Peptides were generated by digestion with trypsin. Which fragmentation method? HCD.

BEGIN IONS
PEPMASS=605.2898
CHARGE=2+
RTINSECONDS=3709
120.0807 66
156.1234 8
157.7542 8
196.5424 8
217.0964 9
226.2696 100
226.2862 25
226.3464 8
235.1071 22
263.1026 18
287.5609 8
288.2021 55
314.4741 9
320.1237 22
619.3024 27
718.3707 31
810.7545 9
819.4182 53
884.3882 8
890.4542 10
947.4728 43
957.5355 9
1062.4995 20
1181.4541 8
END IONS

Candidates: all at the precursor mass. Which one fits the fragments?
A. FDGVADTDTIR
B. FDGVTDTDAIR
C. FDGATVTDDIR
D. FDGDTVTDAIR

C
How many b and y ions does each candidate match? 6 for A, 6 for B, 9 for C and 6 for D.

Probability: 0.99
Matched peaks: immonium F at 120.0807; y2 at 288.2021; y7 at 819.4182; y9 at 947.4728; y6 at 718.3707; y5 at 619.3024; a2 at 235.1071; b3 at 320.1237; y10 at 1062.4995; b2 at 263.1026; y8 at 890.4542